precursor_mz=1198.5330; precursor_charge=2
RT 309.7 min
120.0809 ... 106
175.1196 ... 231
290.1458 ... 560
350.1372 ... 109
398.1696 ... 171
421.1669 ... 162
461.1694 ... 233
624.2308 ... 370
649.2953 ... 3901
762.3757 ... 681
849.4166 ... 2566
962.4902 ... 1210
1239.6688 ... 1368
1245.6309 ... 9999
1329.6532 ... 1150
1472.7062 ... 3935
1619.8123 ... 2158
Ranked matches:
1. ASFDEYFGSM[+15.9949]PWLSLPFDDR, 0.90
Elemental formula: C111H150N24O34S
Theoretical neutral mass: 2395.0467 Da
Precursor mass error: +2.0 ppm
Backbone bonds with an ion: 8 of 19
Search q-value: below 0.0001
Neutral mass: 2395.051 Da
Stretches of unproven order: A1-D4, E5-M10, P11-W12, P16-D18
Ions assigned: y1 = 175.12 | y2 = 290.15 | y5 = 649.30 | y6 = 762.38 | y7 = 849.42 | y8 = 962.49 | y10 = 1245.63 | b4 = 421.17 | int. SFD = 350.14 | F immonium = 120.08

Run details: The study's record names Homo sapiens and Toxoplasma gondii RH. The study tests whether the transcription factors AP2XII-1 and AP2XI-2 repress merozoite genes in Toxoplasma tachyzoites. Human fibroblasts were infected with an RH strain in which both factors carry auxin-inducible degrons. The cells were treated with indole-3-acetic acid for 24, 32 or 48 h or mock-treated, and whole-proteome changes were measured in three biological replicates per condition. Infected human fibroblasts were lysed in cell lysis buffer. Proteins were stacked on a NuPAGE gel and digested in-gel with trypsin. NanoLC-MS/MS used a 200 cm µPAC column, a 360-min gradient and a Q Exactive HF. The sample: strain: RH AP2XII-1 mAID / AP2XI-2 mAID; material: infected human foreskin fibroblast cells; genotype: AP2XII-1 and AP2XI-2 conditional double knockdown (auxin-inducible degron); treatment: indole-3-acetic acid (AP2 depletion); time: 48 h; medium: DMEM with 10% fetal bovine serum. The digesting enzyme was trypsin. Analysis was carried out on Q Exactive HF.